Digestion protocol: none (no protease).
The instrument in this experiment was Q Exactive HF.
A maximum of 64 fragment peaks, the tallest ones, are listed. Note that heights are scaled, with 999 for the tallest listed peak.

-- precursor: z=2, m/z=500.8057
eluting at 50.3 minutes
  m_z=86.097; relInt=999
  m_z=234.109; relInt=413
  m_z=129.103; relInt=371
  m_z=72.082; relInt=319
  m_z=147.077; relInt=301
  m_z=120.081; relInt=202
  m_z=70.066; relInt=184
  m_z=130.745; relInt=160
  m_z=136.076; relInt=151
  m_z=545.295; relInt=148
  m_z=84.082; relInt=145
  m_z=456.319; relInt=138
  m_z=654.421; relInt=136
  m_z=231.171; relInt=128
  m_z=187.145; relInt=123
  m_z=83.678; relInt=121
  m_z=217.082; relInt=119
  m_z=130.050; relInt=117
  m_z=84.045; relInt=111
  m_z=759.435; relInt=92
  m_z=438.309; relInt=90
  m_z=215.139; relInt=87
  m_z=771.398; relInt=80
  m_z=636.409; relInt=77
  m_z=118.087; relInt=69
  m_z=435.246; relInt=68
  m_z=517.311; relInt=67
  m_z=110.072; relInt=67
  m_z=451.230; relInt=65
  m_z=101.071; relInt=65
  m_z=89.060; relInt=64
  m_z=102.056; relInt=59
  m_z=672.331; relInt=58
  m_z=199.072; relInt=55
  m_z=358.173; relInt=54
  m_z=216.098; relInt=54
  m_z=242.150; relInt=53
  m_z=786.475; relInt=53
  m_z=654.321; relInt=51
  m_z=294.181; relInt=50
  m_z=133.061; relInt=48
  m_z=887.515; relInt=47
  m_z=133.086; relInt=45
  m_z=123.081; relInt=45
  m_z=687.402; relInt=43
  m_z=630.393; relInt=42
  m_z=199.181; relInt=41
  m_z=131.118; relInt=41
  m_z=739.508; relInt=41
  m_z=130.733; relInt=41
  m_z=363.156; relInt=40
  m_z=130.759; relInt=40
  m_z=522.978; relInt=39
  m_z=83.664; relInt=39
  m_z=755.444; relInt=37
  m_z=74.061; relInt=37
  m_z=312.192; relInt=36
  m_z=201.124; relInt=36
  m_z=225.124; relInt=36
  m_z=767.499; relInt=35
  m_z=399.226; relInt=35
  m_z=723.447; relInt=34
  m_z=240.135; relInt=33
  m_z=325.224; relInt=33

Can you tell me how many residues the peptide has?
9 residues in total.

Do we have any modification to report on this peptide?
Nope.

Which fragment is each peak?
y1: 147.077
y2: 234.109
y5: 545.295
y7: 786.475
y8: 887.515
b2: 215.139
b4: 456.319
b6: 654.421
b7: 767.499
y1-NH3: 130.050
y2-H2O: 216.098
y2-NH3: 217.082
b3-H2O: 325.224
b4-H2O: 438.309
b6-H2O: 636.409
a2: 187.145
a7: 739.508
internal IS: 201.124
internal LPT-H2O: 294.181
internal LPT: 312.192
internal PTIS: 399.226
immonium P: 70.066
immonium T: 74.061
immonium Q-NH3: 84.045
immonium K-NH3: 84.082
immonium L/I: 86.097
immonium Q: 101.071

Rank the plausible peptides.
LTKLPTISQ
Conf.: 99%

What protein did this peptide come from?
Mitochondrial import receptor subunit TOM20 homolog (TOMM20, Q15388), residues 123 to 131.

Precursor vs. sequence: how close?
The error is +0.4 ppm relative to the theoretical m/z of 500.8055.

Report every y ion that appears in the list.
y1, y2, y5, y7 and y8.

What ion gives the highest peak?
m/z 86.097 is assigned as immonium L/I, that is, the immonium ion of leucine or isoleucine.